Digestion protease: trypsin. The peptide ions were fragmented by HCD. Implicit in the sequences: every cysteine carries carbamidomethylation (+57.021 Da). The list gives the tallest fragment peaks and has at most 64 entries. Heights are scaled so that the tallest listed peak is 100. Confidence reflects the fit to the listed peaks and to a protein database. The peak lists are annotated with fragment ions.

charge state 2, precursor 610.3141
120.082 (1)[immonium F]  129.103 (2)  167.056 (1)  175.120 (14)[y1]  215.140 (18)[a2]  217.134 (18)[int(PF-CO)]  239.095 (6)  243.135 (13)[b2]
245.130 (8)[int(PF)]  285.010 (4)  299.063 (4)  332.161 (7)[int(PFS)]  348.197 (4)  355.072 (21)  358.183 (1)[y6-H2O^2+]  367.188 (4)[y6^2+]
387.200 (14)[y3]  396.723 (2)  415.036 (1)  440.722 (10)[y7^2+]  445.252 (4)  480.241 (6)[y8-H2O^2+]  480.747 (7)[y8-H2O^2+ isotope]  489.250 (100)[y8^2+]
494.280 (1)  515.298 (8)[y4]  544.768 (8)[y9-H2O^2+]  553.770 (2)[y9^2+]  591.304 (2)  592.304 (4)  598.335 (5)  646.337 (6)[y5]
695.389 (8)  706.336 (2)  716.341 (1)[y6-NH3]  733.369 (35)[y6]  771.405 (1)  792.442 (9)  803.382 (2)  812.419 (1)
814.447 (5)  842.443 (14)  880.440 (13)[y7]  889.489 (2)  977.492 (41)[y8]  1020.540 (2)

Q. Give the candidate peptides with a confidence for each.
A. LEPFSMKPDR
How sure: confident, 99%

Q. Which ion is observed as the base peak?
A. m/z 489.250 is assigned as y8^2+, that is, the last 8 residues (PFSMKPDR), charge 2+.

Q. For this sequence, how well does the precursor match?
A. Since the calculated m/z is 610.3106, the error works out to +5.7 ppm.